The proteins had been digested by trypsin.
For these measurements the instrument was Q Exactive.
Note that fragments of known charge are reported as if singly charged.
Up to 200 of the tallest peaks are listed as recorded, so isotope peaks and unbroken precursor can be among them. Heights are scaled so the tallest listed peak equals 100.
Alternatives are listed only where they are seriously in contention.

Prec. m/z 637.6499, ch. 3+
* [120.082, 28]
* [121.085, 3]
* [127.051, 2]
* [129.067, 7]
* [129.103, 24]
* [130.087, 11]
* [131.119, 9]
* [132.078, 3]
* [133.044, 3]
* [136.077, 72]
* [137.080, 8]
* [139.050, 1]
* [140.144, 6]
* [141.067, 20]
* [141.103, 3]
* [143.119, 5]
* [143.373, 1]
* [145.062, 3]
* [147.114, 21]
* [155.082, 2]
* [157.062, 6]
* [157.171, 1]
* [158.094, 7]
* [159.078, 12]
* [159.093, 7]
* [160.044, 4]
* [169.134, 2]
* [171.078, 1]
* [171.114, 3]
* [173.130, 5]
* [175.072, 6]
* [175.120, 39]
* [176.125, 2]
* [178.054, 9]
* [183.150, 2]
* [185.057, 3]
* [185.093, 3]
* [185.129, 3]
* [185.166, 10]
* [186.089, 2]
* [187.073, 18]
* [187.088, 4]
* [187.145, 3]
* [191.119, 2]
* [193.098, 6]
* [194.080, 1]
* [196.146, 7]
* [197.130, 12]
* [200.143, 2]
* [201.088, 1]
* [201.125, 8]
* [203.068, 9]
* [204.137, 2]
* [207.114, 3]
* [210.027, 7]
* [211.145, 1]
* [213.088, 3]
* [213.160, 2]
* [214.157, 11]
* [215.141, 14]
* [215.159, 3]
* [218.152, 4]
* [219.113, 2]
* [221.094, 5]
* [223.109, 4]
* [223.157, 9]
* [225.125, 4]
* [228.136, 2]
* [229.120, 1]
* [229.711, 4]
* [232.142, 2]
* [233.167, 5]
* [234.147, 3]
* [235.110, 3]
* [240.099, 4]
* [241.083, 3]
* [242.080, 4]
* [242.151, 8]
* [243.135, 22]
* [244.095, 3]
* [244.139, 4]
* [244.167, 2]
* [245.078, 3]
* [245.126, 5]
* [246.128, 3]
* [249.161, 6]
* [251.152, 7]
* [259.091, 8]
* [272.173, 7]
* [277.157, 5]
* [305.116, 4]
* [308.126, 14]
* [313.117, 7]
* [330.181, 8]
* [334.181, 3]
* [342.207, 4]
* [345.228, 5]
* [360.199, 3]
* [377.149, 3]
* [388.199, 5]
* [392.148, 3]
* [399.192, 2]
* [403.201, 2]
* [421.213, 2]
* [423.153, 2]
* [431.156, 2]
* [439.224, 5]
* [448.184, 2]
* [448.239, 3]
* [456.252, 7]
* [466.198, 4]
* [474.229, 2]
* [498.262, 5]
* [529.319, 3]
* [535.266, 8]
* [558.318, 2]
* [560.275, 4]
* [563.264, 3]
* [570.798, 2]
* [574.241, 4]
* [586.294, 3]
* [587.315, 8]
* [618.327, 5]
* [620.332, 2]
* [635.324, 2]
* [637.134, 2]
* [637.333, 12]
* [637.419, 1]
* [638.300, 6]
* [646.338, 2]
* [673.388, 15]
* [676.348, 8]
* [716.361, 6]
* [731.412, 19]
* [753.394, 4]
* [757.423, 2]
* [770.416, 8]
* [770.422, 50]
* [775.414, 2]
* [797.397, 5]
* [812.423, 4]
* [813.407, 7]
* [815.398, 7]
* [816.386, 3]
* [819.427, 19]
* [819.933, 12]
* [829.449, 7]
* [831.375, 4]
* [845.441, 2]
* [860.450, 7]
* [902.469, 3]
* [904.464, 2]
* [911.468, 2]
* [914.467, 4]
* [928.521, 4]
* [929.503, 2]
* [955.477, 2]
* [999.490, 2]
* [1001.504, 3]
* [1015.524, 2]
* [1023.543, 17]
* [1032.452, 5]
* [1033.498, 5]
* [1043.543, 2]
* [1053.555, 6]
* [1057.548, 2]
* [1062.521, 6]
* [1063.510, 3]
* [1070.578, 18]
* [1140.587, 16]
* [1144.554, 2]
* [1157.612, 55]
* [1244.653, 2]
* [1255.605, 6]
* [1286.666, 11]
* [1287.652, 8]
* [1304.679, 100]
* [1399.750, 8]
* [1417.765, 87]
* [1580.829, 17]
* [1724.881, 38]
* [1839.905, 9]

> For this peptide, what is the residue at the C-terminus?
Arginine, written R.

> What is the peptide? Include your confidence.
ADSGYLFSGSRPPSQVSR - confident, 99%

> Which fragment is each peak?
1304.68 = y12, 1417.77 = y13, 136.08 = Y immonium, 1157.61 = y11, 175.12 = y1, 1724.88 = y16, 120.08 = F immonium, 819.43 = y15++, 1070.58 = y10, 187.07 = b2, 1580.83 = y14, 1140.59 = y11-NH3, 308.13 = internal SGY, 819.93 = y15++ M+1, 159.08 = a2, 1286.67 = y12-H2O, 203.07 = internal DS, 1839.91 = y17, 770.42 = y7, 1287.65 = y12-NH3, 1399.75 = y13-H2O, 137.08 = Y immonium M+1, 313.12 = b4-H2O, 158.09 = y1-NH3, 193.10 = internal GY-CO, 249.16 = internal YL-CO, 1053.56 = y10-NH3, 175.07 = internal DS-CO, 245.13 = y2-NH3, 277.16 = internal YL, 388.20 = internal SGSR, 221.09 = internal GY, 753.39 = y7-NH3, 235.11 = internal FS, 121.09 = F immonium M+1, 185.06 = internal DS-H2O, 207.11 = internal FS-CO, 145.06 = internal SG, 185.09 = internal PS, 334.18 = internal GYL, 127.05 = internal SG-H2O, 423.15 = internal DSGY, 570.80 = y11-NH3++, 200.14 = internal QV-CO, 228.14 = internal QV, 421.21 = internal SGYL, 176.13 = y1 M+1

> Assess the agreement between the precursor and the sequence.
Theory gives m/z 637.6500; the error is then -0.2 ppm.

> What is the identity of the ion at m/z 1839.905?
For m/z 1839.905, the assignment is y17: the last 17 residues (DSGYLFSGSRPPSQVSR), charge 1+.

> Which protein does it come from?
Transmembrane protein 201 (TMEM201, Q5SNT2), residues 464 to 481.